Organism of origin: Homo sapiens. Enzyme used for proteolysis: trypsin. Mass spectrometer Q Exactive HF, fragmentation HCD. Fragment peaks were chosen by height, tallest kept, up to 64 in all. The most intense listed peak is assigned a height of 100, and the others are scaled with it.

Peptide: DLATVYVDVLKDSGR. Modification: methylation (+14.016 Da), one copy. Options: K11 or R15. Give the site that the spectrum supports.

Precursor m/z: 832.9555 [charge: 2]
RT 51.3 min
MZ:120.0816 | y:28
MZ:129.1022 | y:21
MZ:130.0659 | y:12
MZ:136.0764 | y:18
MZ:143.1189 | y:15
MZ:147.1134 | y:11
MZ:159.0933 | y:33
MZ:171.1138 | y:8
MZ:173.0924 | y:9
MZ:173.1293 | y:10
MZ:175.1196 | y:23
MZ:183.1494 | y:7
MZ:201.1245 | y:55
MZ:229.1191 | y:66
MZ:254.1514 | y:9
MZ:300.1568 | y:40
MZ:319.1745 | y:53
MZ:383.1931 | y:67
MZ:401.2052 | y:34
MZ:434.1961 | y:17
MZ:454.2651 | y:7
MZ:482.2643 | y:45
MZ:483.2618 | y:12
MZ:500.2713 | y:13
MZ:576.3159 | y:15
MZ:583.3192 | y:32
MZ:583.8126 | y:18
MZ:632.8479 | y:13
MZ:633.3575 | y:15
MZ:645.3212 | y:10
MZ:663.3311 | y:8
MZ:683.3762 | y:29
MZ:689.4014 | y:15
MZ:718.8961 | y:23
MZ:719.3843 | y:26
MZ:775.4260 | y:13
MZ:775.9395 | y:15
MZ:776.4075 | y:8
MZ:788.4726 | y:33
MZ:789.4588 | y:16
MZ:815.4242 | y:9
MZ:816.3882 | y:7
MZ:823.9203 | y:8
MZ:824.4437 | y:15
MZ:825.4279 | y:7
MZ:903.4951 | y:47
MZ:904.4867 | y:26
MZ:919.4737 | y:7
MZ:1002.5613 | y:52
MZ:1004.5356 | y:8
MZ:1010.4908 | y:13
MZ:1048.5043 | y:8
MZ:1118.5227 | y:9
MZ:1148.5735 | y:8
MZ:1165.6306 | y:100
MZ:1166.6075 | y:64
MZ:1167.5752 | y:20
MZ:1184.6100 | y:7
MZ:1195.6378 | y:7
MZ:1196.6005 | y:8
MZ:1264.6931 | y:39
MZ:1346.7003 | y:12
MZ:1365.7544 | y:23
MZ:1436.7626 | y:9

K11 carries the modification: DLATVYVDVLK[+14.0157]DSGR. Ion(s) y1 at 175.1196, y3 at 319.1745 and y4 at 434.1961: match for K11, no match for R15.

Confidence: 85%
Ion assignments: 136.0764 is Imm-Y | 173.0924 is int AT | 175.1196 is y1 | 201.1245 is a2 | 229.1191 is b2 | 300.1568 is b3 | 319.1745 is y3 | 383.1931 is b4-H2O | 401.2052 is b4 | 434.1961 is y4 | 482.2643 is b5-H2O | 500.2713 is b5 | 576.3159 is y5 | 583.3192 is y10++ | 632.8479 is y11++ | 645.3212 is b6-H2O | 663.3311 is b6 | 683.3762 is y12++ | 689.4014 is y6 | 718.8961 is y13++ | 775.4260 is y14++ | 788.4726 is y7 | 824.4437 is prec-NH3++ | 903.4951 is y8 | 1002.5613 is y9 | 1148.5735 is y10-NH3 | 1165.6306 is y10 | 1264.6931 is y11 | 1346.7003 is b12 | 1365.7544 is y12 | 1436.7626 is y13